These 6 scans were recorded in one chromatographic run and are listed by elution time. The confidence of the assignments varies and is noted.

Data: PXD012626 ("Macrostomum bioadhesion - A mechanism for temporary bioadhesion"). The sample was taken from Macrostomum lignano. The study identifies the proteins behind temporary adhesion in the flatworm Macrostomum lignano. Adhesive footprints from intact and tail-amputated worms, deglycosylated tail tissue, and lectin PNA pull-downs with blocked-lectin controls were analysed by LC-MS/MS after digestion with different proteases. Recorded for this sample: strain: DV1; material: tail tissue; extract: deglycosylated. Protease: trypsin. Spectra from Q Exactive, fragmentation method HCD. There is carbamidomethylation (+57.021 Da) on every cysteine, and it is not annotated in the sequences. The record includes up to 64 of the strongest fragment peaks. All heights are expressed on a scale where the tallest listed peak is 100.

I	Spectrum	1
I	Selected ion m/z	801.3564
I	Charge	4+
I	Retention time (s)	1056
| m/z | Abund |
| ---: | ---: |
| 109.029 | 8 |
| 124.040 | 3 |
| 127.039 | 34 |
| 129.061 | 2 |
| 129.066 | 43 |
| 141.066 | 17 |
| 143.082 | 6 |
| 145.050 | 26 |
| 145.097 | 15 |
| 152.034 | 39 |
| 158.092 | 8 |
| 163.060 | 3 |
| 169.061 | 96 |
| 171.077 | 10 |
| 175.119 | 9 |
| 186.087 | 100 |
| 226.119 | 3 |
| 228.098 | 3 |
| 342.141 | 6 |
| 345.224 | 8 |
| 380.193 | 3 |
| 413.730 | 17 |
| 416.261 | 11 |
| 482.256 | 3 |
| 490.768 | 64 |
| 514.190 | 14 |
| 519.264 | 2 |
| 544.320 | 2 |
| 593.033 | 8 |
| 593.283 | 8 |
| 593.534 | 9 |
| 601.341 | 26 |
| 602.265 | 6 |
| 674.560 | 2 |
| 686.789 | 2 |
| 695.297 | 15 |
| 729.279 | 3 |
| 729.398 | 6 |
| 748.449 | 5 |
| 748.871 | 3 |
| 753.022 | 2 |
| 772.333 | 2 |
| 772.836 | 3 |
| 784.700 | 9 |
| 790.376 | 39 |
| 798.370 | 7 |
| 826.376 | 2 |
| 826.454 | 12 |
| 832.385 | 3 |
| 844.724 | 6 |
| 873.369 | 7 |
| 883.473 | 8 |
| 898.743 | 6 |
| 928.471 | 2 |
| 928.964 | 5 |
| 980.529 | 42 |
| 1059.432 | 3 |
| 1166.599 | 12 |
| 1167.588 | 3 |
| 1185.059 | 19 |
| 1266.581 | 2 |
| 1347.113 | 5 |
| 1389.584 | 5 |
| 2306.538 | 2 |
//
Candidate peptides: unassigned
Measured neutral mass: 3201.396 Da

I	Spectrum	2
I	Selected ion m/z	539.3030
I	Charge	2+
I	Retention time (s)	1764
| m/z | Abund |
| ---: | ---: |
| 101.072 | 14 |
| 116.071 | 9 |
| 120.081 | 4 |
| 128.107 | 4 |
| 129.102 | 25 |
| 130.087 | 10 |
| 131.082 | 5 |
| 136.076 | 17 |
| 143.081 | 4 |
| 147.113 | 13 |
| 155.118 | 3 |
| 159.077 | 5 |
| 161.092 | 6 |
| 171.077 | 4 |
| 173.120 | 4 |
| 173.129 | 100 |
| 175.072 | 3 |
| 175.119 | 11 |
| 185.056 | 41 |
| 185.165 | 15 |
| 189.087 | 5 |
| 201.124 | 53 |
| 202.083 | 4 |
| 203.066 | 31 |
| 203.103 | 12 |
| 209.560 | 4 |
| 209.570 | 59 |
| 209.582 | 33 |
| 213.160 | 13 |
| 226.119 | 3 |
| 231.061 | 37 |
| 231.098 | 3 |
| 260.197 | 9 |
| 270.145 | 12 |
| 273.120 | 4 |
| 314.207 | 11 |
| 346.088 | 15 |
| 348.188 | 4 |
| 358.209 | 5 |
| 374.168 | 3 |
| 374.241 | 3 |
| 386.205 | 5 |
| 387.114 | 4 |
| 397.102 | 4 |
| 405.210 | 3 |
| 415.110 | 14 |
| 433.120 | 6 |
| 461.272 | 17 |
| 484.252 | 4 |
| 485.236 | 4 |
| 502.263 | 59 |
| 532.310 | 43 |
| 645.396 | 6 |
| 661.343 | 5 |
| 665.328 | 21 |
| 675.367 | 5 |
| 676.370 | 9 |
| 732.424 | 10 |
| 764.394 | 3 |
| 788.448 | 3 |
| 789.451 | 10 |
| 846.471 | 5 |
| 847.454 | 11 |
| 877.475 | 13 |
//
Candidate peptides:
1. TVIVYPGSNK, 0.98
Measured neutral mass: 1076.591 Da
Assignments:
y(1)-H2O: 129.102
y(1)-NH3: 130.087
Y immonium: 136.076
y(1): 147.113
a(2): 173.129
b(2): 201.124
b(3): 314.207
y(3): 348.188
y(4): 405.210
y(5)-H2O: 484.252
y(5)-NH3: 485.236
y(5): 502.263
y(6): 665.328
y(7): 764.394
y(8): 877.475
Probable second peptide in the scan: DDDSIASNLK, charge 2, m/z 539.26; its peaks: b(2) 231.061, y(2) 260.197, b(3) 346.088, y(3) 374.241, b(4) 433.120, y(4) 461.272, y(5) 532.310, y(6) 645.396, y(7) 732.424, y(8) 847.454

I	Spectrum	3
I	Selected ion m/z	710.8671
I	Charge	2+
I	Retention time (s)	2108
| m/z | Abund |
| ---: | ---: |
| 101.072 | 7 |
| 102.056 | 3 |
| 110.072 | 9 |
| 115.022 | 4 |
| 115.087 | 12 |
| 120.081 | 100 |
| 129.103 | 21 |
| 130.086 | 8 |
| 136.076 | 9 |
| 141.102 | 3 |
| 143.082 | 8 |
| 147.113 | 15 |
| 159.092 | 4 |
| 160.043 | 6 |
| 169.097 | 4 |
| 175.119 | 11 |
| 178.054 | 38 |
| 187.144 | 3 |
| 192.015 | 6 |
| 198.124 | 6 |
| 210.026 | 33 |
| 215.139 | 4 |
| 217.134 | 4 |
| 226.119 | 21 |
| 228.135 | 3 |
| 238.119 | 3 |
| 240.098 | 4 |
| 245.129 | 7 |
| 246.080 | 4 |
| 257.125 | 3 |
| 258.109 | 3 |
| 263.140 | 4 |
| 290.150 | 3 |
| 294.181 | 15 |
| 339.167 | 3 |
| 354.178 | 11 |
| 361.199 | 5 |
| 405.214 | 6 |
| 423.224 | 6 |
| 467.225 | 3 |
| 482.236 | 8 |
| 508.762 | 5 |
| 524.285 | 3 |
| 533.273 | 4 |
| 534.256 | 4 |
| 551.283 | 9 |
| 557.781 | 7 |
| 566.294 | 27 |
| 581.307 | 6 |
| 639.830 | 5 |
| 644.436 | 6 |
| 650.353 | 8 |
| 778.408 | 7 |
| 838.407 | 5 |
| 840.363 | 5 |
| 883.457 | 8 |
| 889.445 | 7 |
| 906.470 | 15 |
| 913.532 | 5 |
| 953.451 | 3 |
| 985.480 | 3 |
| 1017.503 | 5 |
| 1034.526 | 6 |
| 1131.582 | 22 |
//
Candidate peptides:
1. APSVLIHDYYSR, 0.35
Measured neutral mass: 1419.720 Da
Assignments:
H immonium: 110.072
Y immonium: 136.076
a(2): 141.102
b(2): 169.097
y(1): 175.119
a(3): 228.135
b(3)-H2O: 238.119
y(2)-NH3: 245.129
y(6): 840.363
y(7): 953.451

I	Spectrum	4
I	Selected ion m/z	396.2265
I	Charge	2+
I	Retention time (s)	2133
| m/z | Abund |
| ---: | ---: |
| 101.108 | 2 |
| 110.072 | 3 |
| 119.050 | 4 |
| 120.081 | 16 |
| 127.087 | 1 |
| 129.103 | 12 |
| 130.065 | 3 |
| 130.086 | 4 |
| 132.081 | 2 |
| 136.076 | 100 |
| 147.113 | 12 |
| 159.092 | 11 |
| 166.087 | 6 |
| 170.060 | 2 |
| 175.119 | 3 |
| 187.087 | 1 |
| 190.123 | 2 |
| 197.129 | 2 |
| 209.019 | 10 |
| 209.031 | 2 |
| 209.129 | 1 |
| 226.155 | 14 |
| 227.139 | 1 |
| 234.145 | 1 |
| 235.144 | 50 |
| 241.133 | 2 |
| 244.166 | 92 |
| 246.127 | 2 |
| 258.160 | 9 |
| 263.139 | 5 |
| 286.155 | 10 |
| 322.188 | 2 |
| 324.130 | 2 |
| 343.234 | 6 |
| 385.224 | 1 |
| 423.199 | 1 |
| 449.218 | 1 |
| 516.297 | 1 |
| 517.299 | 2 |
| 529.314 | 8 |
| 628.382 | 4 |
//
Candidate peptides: no confident match
Measured neutral mass: 790.438 Da

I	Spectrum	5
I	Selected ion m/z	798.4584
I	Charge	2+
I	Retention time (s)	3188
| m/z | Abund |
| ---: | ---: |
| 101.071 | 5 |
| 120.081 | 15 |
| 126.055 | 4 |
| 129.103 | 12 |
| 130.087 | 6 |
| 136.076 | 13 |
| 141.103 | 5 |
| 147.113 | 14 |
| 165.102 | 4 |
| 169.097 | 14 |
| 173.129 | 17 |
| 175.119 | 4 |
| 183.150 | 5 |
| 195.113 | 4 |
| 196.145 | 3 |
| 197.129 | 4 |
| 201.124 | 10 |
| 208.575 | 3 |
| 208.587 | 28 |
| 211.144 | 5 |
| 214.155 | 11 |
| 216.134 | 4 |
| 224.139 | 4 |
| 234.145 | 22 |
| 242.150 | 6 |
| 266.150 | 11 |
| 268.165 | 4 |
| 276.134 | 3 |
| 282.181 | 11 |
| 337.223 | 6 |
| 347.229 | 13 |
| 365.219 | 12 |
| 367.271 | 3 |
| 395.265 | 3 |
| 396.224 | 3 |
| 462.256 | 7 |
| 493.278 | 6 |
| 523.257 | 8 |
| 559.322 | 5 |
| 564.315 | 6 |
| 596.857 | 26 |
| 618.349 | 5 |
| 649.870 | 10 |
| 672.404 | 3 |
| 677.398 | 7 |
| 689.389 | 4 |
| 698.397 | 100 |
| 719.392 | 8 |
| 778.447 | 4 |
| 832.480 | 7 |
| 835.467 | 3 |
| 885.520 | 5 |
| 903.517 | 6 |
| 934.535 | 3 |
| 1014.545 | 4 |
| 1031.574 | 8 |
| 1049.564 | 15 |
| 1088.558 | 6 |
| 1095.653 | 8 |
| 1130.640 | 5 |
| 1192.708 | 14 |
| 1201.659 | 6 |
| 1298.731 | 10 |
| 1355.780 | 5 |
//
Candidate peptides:
1. LPALIEDESVIAAVR, 0.50
Measured neutral mass: 1594.902 Da
Assignments:
y(1): 175.119
a(2): 183.150
b(2): 211.144
b(3): 282.181
a(4): 367.271
b(4): 395.265
y(10): 1088.558

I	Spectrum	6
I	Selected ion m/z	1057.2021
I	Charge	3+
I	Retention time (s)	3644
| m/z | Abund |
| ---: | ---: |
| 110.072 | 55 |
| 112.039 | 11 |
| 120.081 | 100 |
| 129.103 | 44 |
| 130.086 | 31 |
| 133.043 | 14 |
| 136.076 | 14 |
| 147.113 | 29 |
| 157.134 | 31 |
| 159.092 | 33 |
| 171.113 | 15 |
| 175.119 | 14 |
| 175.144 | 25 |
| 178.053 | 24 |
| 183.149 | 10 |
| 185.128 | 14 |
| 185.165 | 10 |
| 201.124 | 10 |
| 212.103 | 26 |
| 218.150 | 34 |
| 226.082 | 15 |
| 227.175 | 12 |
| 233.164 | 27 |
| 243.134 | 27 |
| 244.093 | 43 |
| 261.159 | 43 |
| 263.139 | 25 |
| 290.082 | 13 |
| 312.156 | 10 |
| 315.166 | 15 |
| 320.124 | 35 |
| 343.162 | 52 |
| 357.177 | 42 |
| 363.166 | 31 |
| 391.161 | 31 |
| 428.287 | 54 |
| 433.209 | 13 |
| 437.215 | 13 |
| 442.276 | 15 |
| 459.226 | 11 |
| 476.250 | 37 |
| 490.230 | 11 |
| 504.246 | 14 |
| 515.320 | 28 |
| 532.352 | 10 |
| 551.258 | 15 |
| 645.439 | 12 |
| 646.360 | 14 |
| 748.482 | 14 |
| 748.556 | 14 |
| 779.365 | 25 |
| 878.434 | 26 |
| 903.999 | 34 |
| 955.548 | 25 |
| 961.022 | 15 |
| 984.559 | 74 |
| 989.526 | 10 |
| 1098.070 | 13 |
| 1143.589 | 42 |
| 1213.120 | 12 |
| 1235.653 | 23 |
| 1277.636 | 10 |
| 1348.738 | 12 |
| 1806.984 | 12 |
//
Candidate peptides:
1. LAGDFLETECINPTFLINHPQIMSPLAK, 0.90
Measured neutral mass: 3168.584 Da
Assignments:
H immonium: 110.072
F immonium: 120.081
y(1)-H2O: 129.103
y(1)-NH3: 130.086
C(cam) immonium: 133.043
y(1): 147.113
a(2): 157.134
b(2): 185.128
y(2)-NH3: 201.124
int(NP): 212.103
y(2): 218.150
int(LI): 227.175
int(FL-CO): 233.164
int(LE): 243.134
int(AGD): 244.093
int(FL): 261.159
int(EC): 290.082
y(6)-NH3^2: 315.166
int(GDF): 320.124
b(4): 357.177
int(AGDF): 391.161
y(4): 428.287
int(GDFL): 433.209
a(5): 476.250
b(5): 504.246
y(5): 515.320
y(6): 646.360
y(16)^2: 903.999
y(17)^2: 961.022
y(9): 984.559
y(11): 1235.653
y(12): 1348.738
y(16): 1806.984